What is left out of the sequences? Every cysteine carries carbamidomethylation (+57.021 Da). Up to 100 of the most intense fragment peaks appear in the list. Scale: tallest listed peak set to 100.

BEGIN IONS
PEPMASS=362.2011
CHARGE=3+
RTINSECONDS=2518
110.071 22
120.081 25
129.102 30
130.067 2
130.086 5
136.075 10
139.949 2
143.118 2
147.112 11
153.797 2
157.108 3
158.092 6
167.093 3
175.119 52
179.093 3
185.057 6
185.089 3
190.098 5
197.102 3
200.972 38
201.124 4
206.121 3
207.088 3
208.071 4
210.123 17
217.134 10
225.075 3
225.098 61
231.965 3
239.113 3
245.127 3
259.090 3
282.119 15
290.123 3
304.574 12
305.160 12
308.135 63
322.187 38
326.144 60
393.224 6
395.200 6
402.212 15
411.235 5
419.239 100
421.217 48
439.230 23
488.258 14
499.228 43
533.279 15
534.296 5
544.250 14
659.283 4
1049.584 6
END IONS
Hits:
1. SHTIINPFR (very strong)
Calculated mass: 1083.5825 Da | Mass error: -1.0 ppm | Cleavages seen: 7 of 8 | Source protein: Prostaglandin reductase 1 (411378, A0A7M7TF77) | Taxon: Apis mellifera
What each peak is:
110.071 → imm. H
120.081 → imm. F
157.108 → y1-H2O
158.092 → y1-NH3
175.119 → y1
197.102 → a2
207.088 → b2-H2O
210.123 → y3++
217.134 → internal-PF-CO
225.098 → b2
239.113 → internal-HT
245.127 → internal-PF
305.160 → y2-NH3
308.135 → b3-H2O
322.187 → y2
326.144 → b3
402.212 → y3-NH3
411.235 → a4
419.239 → y3
421.217 → b4-H2O
439.230 → b4
533.279 → y4

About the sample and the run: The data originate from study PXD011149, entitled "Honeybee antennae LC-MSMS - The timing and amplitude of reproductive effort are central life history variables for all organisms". The sample material stems from Apis mellifera. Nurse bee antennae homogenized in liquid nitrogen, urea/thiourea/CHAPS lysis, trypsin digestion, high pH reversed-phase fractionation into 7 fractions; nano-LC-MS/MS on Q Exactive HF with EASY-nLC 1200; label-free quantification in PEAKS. The protein sample was treated with trypsin for digestion.